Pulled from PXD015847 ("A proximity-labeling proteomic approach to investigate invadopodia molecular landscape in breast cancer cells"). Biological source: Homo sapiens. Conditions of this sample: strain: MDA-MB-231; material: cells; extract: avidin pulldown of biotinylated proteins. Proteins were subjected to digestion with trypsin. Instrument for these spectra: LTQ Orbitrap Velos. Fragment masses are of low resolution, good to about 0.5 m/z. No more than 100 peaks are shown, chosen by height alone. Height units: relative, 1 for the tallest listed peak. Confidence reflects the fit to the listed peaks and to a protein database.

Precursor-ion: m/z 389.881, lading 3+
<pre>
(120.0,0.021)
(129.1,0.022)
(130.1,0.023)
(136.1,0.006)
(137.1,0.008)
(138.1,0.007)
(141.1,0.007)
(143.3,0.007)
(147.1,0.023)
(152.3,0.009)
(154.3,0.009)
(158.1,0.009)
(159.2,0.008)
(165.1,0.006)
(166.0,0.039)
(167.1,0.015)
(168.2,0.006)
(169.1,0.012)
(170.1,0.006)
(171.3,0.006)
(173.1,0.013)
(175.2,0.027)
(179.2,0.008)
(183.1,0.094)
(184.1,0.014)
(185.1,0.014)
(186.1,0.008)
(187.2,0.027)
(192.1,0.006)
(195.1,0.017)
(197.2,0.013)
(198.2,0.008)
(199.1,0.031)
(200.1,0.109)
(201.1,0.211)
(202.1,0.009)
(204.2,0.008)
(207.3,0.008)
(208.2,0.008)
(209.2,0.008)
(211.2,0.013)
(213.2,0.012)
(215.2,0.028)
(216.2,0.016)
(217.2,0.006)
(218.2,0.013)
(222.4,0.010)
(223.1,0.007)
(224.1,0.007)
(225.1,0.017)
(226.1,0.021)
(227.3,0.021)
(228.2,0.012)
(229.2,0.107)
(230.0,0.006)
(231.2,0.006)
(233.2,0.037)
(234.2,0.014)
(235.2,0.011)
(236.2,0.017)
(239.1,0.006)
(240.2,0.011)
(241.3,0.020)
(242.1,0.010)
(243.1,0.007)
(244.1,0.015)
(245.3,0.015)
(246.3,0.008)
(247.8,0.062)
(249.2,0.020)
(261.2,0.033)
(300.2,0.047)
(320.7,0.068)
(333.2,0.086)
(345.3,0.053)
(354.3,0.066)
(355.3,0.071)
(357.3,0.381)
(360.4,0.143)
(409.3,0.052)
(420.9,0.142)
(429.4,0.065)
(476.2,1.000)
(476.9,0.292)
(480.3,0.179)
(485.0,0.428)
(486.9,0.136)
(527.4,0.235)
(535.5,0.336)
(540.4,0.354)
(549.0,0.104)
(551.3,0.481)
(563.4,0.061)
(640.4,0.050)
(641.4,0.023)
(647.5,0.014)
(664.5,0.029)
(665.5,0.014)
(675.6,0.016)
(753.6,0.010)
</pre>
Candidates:
* AQQSLLGHWK (very high, 99%)
Mods: none; Monoisotopic mass: 1166.6196 Da; Protein match: Rho guanine nucleotide exchange factor 28 (ARHGEF28, Q8N1W1); Protein positions: 1523-1532; Taxon: Homo sapiens; Measured neutral mass: 1166.621 Da; Stretches of unproven order: S4-L5, G7-H8
Fragment matches: 129.1 y1-H2O | 147.1 y1 | 183.1 b2-NH3 | 200.1 b2 | 300.2 a3 | 320.7 y5^2 | 333.2 y2 | 360.4 y9-H2O^3 | 420.9 y7^2 | 485.0 y8^2 | 527.4 y4 | 549.0 y9^2 | 640.4 y5